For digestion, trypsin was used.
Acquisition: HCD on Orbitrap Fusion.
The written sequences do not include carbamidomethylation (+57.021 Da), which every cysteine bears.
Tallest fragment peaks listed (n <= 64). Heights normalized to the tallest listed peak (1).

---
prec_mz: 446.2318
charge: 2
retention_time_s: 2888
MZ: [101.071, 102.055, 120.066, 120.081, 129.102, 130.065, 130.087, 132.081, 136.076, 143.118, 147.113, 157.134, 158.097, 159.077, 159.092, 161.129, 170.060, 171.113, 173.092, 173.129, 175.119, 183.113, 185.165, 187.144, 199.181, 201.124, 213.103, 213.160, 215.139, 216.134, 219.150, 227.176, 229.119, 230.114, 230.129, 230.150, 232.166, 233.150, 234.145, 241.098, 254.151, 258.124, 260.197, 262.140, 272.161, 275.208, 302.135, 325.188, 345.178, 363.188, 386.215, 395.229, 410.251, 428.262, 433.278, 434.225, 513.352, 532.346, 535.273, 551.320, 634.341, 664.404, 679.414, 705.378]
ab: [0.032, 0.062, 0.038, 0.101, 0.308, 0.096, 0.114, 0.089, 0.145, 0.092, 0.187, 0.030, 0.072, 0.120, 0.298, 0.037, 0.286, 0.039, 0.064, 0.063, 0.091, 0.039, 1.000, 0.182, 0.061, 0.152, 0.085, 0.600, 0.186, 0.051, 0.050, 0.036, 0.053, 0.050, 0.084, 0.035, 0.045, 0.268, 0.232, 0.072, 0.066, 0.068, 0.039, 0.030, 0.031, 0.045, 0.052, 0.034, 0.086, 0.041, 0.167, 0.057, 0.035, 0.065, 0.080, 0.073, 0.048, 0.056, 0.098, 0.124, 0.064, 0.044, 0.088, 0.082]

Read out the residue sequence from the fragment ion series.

Precursor m/z 446.2318 at 2+ works out to 890.449 Da neutral mass.

Starting from water plus a proton (19.018), the y series reads from the C-terminus:
y1 147.113: +128.095 = K
y2 234.145: +87.032 = S
y3 363.188: +129.043 = E
y4 434.225: +71.037 = A
y5 535.273: +101.048 = T
y6 634.341: +99.068 = V
y7 705.378: +71.037 = A
Delta mass, final y ion to intact peptide (MH+): 186.08 = W

We match the spectrum to WAVTAESK, calculated mass 890.450 Da.

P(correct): 99%
Ions assigned:
102.055 → imm E
129.102 → y1-H2O
130.087 → y1-NH3
147.113 → y1
159.092 → imm W
216.134 → y2-H2O
230.129 → a2
234.145 → y2
254.151 → AVT-H2O internal
258.124 → b2
272.161 → AVT internal
302.135 → TAE internal
345.178 → y3-H2O
363.188 → y3
434.225 → y4
535.273 → y5
634.341 → y6
705.378 → y7